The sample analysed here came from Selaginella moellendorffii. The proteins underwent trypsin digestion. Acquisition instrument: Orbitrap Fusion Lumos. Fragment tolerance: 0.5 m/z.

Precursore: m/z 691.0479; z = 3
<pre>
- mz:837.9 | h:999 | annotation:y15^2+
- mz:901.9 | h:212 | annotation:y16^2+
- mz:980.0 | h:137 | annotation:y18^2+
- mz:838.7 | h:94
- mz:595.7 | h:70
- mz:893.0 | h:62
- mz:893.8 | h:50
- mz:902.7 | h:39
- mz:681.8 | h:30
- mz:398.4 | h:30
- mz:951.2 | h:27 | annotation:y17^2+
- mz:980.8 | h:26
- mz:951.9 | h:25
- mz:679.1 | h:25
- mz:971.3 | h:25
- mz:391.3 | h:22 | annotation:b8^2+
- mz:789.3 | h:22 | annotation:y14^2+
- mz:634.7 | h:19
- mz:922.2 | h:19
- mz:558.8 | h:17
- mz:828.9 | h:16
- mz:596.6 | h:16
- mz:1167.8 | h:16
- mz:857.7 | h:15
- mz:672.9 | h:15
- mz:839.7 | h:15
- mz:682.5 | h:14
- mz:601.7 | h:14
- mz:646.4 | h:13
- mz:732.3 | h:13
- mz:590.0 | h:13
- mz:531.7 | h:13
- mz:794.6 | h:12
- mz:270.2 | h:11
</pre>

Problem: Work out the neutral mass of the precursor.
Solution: 2070.122 Da, the result of (m/z minus 1.00728) times 3.

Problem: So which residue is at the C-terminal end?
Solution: Lysine [K].

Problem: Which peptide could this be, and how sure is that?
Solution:
  IGVQPNATVESFQNAVLRK | 99%

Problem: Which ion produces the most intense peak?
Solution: That peak, m/z 837.9, is y15^2+: the last 15 residues (PNATVESFQNAVLRK), charge 2+.